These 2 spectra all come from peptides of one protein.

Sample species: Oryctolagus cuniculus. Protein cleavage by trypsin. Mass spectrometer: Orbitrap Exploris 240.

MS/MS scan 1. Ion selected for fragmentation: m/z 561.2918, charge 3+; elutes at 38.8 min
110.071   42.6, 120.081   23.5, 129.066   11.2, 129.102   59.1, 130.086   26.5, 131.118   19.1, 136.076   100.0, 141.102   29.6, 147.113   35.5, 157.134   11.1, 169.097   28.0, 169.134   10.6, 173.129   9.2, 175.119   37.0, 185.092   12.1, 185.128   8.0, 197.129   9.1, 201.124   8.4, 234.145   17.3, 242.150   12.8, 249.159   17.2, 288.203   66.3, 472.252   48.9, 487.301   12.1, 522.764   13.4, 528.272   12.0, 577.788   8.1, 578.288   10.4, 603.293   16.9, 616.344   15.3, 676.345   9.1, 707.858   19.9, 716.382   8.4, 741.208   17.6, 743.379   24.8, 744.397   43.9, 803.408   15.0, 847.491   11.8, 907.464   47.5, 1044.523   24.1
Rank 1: VPALEQHYQELQAR
ID confidence: 0.99
Annotated peaks: 110.07: imm H | 136.08: imm Y | 141.10: internal-PA-28 | 157.13: internal-AL-28 | 169.10: internal-PA | 169.13: a2 | 175.12: y1 | 185.13: internal-AL | 197.13: b2 | 242.15: internal-LQ | 487.30: y4 | 522.76: y8^2 | 528.27: y13^3 | 577.79: y9-18^2 | 578.29: y9-17^2 | 616.34: y5 | 676.35: internal-PALEQH | 707.86: y11^2 | 743.38: y12^2 | 744.40: y6 | 907.46: y7 | 1044.52: y8
Probable co-eluting peptide: YGPSLMPGGNK [z=2] - 147.11: y1 | 472.25: y5 | 603.29: y6 | 716.38: y7 | 803.41: y8

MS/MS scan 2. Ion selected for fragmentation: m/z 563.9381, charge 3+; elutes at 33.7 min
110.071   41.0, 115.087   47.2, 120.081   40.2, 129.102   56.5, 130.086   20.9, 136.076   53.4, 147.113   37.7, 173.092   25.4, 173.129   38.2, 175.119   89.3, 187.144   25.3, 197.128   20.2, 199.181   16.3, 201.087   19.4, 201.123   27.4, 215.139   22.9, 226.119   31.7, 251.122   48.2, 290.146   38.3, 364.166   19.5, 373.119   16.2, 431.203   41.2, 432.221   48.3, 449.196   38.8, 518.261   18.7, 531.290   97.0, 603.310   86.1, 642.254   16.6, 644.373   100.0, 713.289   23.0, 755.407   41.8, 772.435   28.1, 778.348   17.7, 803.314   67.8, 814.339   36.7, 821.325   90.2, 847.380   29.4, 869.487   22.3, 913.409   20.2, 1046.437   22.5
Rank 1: EYRPC[Carbamidomethyl]DPQLVQER
ID confidence: 0.99
Annotated peaks: 136.08: imm Y | 175.12: y1 | 226.12: internal-PQ | 373.12: internal-PC[Carbamidomethyl]D | 431.20: b3-18 | 432.22: y3 | 531.29: y4 | 644.37: y5 | 755.41: y6-17 | 772.44: y6 | 803.31: b6-18 | 821.33: b6 | 869.49: y7 | 1046.44: b8

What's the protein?
Spectrin beta chain (SPTBN2, G1T7I5).